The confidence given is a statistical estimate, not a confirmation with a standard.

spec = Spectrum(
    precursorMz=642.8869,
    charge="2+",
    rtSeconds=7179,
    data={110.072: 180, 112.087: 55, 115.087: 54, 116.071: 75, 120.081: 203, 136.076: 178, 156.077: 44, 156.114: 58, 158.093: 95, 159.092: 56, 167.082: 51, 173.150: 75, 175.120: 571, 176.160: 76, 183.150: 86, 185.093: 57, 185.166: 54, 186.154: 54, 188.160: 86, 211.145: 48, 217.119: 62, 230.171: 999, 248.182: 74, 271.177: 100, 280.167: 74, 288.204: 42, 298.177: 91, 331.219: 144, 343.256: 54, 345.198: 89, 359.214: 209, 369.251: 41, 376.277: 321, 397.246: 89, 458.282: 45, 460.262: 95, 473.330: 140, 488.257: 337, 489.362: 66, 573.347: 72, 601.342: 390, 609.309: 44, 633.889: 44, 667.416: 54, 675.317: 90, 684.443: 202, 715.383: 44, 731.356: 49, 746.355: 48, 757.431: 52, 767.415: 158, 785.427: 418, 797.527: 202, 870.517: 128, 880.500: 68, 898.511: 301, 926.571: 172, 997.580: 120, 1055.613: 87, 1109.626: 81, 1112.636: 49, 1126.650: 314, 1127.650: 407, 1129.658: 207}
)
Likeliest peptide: (tmt)-EELPSLVLR, 99%
Formula: C55[13C]4H102N13[15N]O17 | Mass error: -4.6 ppm | Intensity explained: 61% | Cleavages seen: 7 of 8 | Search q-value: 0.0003 | Neutral mass: 1283.759 Da | Order not fixed by the main ion series: P4-S5
Peak labels: y1 (175.120); y2 (288.204); y6 (684.443); y7 (797.527); y8 (926.571); b1 (359.214); b2 (488.257); b3 (601.342); b5 (785.427); b6 (898.511); b7 (997.580); y1-17 (158.093); y2-17 (271.177); y6-17 (667.416); b5-18 (767.415); b6-18 (880.500); a1 (331.219); a2 (460.262); a3 (573.347); a5 (757.431); a6 (870.517); precursor-18^2 (633.889); PS-18 internal (167.082); LP-28 internal (183.150); PS internal (185.093); LP internal (211.145); LPS-18 internal (280.167); LPS internal (298.177); PSLV internal (397.246); immonium R-17 (112.087); intact tag (230.171)

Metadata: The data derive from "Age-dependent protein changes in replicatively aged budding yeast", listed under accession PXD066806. The sample is from Saccharomyces cerevisiae. The study asks which nuclear proteins change in abundance in the earliest stages of replicative aging in budding yeast. Nuclei from young daughter cells (about 0-2 generations) and moderately aged mother cells (about 6-7 generations) from mini-chemostat aging devices were compared by TMT proteomics, with 5 biological replicates per group multiplexed together. The sample: strain: BY4743 (diploid); material: isolated nuclei. Cleaved with trypsin. Instrument: Q Exactive.